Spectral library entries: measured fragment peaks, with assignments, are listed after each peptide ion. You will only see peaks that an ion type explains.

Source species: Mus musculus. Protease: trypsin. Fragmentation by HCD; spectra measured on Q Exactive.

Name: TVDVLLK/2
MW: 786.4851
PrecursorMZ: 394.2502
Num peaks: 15
129.1024 16 y1-H2O
130.0865 8 y1-NH3
147.1129 14 y1
173.1285 100 a2
183.1135 5 b2-H2O
201.1234 16 b2
260.1972 17 y2
314.1692 3 internal VDV
316.1511 2 b3
328.1868 23 internal DVL
373.2806 8 y3
441.2698 4 internal DVLL
472.3505 7 y4
587.3760 33 y5
686.4462 5 y6
Confidence in the match: secure, 99%

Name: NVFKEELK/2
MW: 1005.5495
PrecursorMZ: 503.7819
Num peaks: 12
102.0553 10 Imm-E
120.0810 67 Imm-F
129.1025 79 y1-H2O
130.0863 34 y1-NH3
147.1125 71 y1
186.1235 100 a2
214.1186 19 b2
260.1962 19 y2
518.2813 10 y4
646.3732 15 y5
747.3716 9 b6
793.4482 66 y6
Confidence in the match: secure, 98%